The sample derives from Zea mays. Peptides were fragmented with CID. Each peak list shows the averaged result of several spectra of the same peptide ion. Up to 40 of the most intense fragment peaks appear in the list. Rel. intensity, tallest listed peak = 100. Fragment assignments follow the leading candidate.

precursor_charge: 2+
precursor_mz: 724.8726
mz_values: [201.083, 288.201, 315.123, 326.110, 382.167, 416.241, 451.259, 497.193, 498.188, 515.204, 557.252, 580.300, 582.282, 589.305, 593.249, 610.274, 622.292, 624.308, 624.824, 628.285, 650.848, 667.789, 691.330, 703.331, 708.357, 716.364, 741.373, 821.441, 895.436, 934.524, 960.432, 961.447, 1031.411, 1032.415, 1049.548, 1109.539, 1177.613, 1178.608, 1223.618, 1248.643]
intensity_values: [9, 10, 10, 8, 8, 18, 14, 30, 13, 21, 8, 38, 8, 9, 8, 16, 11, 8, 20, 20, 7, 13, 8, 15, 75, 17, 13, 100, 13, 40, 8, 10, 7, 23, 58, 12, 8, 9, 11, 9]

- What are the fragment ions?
  288.201 y(2) | 451.259 y(3) | 580.300 y(4) | 708.357 y(5) | 821.441 y(6) | 934.524 y(7) | 1049.548 y(8) | 1177.613 y(9) | 589.305 y(9)^2 | 1248.643 y(10) | 624.824 y(10)^2 | 201.083 b(2) | 515.204 b(5) | 628.285 b(6) | 741.373 b(7) | 691.330 y(5)-NH3 | 382.167 b(4)-H2O | 497.193 b(5)-H2O | 610.274 b(6)-H2O | 315.123 int(AQD) | 498.188 b(5)-H2O isotope | 1178.608 y(9) isotope

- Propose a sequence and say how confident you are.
  EAAQDIIQEYLR
Posterior probability: 99%